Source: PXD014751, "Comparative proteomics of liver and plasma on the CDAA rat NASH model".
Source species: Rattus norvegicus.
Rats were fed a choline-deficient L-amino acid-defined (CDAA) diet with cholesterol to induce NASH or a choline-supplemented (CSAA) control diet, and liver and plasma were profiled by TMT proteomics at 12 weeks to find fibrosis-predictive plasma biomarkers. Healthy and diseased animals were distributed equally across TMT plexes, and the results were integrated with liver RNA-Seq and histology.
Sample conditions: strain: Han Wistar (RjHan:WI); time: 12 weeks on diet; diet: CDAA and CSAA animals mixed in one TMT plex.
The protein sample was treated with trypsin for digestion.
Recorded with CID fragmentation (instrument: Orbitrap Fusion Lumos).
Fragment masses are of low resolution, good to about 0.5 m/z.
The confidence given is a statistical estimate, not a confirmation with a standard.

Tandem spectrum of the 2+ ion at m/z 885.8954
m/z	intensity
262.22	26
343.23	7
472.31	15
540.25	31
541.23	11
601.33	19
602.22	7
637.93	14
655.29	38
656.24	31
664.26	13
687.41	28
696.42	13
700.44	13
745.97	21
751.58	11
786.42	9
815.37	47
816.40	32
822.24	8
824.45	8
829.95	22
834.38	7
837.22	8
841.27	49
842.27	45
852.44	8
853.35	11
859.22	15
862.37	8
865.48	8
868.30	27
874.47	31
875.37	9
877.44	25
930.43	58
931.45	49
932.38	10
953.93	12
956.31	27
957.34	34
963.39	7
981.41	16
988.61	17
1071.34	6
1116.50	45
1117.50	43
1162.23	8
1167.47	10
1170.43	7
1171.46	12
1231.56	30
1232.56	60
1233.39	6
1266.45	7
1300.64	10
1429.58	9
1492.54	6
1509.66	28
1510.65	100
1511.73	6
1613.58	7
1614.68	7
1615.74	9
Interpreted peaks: y2 = 262.22 | y4 = 540.25 | y5 = 655.29 | y7 = 841.27 | y8 = 956.31 | y9 = 1071.34 | y10 = 1170.43 | b1 = 343.23 | b2 = 472.31 | b3 = 601.33 | b4 = 700.44 | b5 = 815.37 | b6 = 930.43 | b8 = 1116.50 | b9 = 1231.56 | b11 = 1509.66 | b11-17 = 1492.54 | y4 M+1 = 541.23 | b3 M+1 = 602.22
Candidates, best first:
* [TMT6plex]-LEEVDDADDYDSR, probability 0.99
Mods: a TMT 6/10/11-plex tag on the N-terminus; Theoretical neutral mass: 1769.7795 Da; Error: -1.8 ppm; Explained intensity: 36%; Bond coverage: 9 of 12; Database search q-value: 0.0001; Protein match: Calpain-1 catalytic subunit (Capn1, P97571); Position in protein: 401-413